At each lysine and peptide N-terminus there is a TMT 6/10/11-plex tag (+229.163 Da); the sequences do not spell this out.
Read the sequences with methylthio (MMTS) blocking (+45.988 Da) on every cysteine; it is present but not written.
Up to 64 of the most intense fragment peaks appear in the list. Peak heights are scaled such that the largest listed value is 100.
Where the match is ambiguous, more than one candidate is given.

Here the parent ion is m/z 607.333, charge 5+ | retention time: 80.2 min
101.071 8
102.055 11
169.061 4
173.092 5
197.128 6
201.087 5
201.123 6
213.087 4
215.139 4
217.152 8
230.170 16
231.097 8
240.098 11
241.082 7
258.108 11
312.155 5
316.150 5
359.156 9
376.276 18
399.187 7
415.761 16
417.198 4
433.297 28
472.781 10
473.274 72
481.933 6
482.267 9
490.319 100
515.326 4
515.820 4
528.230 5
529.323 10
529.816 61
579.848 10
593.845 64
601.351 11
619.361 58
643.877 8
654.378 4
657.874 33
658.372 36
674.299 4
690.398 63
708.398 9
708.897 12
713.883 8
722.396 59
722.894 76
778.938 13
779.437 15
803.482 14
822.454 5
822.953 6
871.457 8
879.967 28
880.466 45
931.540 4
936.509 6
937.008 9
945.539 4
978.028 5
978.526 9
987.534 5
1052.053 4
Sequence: ENKN(deam)LQQEISDLTEQIAEGGK
Conf.: strong
Bond coverage: 17 of 20 | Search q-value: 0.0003 | Residues whose order the peaks leave open: E1-K3, T13-E14
Identified fragments: 101.071 = imm Q; 102.055 = imm E; 173.092 = internal-AE-CO; 197.128 = internal-LT-H2O; 201.087 = internal-AE; 201.123 = internal-IS; 213.087 = internal-TE-H2O; 215.139 = internal-LT; 217.152 = y2++; 230.170 = cleaved tag; 231.097 = internal-TE; 240.098 = internal-QE-H2O; 258.108 = internal-QE; 316.150 = internal-ISD; 359.156 = internal-TEQ; 376.276 = y1; 415.761 = b3++; 417.198 = internal-SDLT; 433.297 = y2; 473.274 = b4++; 490.319 = y3; 529.816 = b5++; 593.845 = b6++; 601.351 = y4-H2O; 619.361 = y4; 657.874 = b7++; 658.372 = b7++ M+1; 690.398 = y5; 713.883 = b8-NH3++; 722.396 = b8++; 722.894 = b8++ M+1; 778.938 = b9++; 779.437 = b9++ M+1; 803.482 = y6; 822.454 = b10++; 822.953 = b10++ M+1; 871.457 = b11-NH3++; 879.967 = b11++; 880.466 = b11++ M+1; 931.540 = y7; 936.509 = b12++; 937.008 = b12++ M+1; 945.539 = b4; 978.028 = b13-H2O++; 978.526 = b13-NH3++

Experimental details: This sample is of Mus musculus origin. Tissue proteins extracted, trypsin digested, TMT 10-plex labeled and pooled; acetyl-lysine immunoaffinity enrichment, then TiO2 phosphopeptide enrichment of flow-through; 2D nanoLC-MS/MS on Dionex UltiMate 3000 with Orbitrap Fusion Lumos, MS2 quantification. Proteins were subjected to digestion with trypsin. These spectra were measured on Orbitrap Fusion Lumos.